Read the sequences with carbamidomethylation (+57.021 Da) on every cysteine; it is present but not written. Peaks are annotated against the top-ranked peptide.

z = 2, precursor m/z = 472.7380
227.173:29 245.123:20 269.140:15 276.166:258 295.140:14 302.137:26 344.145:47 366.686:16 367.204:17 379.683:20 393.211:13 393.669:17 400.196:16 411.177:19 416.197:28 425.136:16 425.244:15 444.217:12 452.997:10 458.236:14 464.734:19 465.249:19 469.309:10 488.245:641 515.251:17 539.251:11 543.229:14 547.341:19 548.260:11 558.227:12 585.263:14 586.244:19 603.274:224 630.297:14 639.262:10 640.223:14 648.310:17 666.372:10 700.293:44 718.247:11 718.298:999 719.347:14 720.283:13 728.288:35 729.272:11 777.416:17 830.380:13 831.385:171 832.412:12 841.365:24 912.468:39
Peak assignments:
m/z 227.173: b2+
m/z 276.166: y2+
m/z 302.137: y5++
m/z 344.145: int IDD
m/z 416.197: y7++
m/z 488.245: y4+
m/z 585.263: y5-H2O+
m/z 586.244: y5-NH3+
m/z 603.274: y5+
m/z 700.293: y6-H2O+
m/z 718.298: y6+
m/z 831.385: y7+
Proposed peptide: LIDDPDTR
Match confidence: 0.99
Other contenders: none
PTMs: none | Molecular formula: C39H65N11O16 | Calculated mass: 943.4611 Da | Intensity explained: 80% | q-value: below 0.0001 | Protein: Hpt domain-containing protein (CCNA_01278, A0A0H3C6Y4) | Species: Caulobacter vibrioides | Neutral mass: 943.461 Da | Residues the ladder does not order: P5-D6, T7-R8

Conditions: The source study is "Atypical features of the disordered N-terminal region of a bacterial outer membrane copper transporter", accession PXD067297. Sampled organism(s): Caulobacter vibrioides NA1000. Sample conditions: strain: NA1000; medium: PYE. enzyme=trypsin. Instrument = timsTOF Pro.